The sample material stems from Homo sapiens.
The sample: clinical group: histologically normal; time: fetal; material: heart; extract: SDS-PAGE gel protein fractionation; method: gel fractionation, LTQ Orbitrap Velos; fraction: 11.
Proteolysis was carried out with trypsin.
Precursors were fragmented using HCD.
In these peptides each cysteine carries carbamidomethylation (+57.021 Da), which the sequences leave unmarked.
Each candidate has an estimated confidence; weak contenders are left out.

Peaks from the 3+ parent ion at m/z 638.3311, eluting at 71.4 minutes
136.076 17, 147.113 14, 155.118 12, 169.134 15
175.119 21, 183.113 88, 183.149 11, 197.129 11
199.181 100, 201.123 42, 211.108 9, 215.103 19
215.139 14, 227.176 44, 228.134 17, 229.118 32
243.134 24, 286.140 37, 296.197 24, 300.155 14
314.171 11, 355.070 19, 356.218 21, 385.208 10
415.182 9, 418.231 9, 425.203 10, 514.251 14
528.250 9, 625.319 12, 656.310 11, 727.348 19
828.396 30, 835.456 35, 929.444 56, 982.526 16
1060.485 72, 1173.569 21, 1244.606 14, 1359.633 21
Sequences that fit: {"IIEVVDAIMTTAQSHQ[Deamidated]R": "95%"}
Modifications: deamidation on Q16; Chemical formula: C81H137N23O28S; Backbone bonds with an ion: 12 of 16; Species: Homo sapiens; Order not fixed by the main ion series: S14-Q16
Fragment ions: y1 = 175.12, a2 = 199.18, int EV-CO = 201.12, int EV-H2O = 211.11, int VD = 215.10, int IE-CO = 215.14, b2 = 227.18, int EV = 229.12, int IE = 243.13, int VDA = 286.14, int DAI = 300.16, int VVD = 314.17, b3 = 356.22, int VVDA = 385.21, y4 = 528.25, y5 = 656.31, y6 = 727.35, y7 = 828.40, y8 = 929.44, y9 = 1060.49, y10 = 1173.57, y11 = 1244.61, y12 = 1359.63